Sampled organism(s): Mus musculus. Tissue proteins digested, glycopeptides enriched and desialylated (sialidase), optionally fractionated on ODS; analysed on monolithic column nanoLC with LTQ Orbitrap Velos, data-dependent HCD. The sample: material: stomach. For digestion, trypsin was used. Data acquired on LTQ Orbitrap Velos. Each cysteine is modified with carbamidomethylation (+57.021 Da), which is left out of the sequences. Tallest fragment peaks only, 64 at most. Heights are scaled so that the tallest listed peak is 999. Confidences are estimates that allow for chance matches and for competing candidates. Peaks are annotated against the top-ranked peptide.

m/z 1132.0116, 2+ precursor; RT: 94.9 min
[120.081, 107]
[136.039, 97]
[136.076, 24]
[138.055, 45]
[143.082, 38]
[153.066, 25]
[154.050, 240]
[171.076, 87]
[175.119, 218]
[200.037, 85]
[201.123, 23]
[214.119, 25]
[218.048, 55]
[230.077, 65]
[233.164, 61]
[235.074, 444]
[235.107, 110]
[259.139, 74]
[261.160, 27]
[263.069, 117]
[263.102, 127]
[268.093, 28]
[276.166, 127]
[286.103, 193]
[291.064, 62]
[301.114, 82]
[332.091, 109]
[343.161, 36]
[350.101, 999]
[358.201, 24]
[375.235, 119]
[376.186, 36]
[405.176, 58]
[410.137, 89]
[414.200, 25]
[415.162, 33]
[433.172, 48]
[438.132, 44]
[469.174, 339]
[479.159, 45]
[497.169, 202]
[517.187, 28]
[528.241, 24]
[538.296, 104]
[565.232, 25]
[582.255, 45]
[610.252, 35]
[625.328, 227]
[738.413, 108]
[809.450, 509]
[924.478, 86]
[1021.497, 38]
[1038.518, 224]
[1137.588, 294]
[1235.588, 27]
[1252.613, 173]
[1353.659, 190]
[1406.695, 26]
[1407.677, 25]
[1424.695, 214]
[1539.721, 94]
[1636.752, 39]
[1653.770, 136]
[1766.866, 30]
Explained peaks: 175.119 y1 +R | 276.166 y2 +T | 375.235 y3 +V | 538.296 y4 +Y | 625.328 y5 +S | 738.413 y6 +L | 809.450 y7 +A | 924.478 y8 +D | 1038.518 y9 +N | 1137.588 y10 +V | 1252.613 y11 +D | 1353.659 y12 +T | 1424.695 y13 +A | 1539.721 y14 +D | 1653.770 y15 +N | 1766.866 y16 +I | 235.074 b2 +SM(ox) | 350.101 b3 +D | 497.169 b4 +F | 610.252 b5 +I | 259.139 y2-17 | 1021.497 y9-17 | 1235.588 y11-17 | 1406.695 y13-18 | 1407.677 y13-17 | 1636.752 y15-17 | 171.076 b2-64 | 286.103 b3-64 | 332.091 b3-18 | 433.172 b4-64 | 479.159 b4-18 | 469.174 a4 | 582.255 a5 | 201.123 int LS | 214.119 int VN | 230.077 int ND | 233.164 int FI-28 | 235.107 int DF-28 | 261.160 int FI | 263.069 int M(ox)D | 263.102 int DF | 301.114 int NDA | 343.161 int IND | 376.186 int DFI | 410.137 int M(ox)DF | 414.200 int INDA | 120.081 imm(F) | 136.076 imm(Y)
Sequence: SM(ox)DFINDATDVNDALSYVTR
How sure: near certain
Formula: C95H147N25O37S; Monoisotopic mass: 2262.0110 Da; Precursor error: -1.1 ppm; Intensity explained: 88%; Backbone bonds with an ion: 18 of 19; From protein: Collagen alpha-1(VI) chain (Col6a1, Q04857); Residues: 903-922; Residues the ladder does not order: S1-M2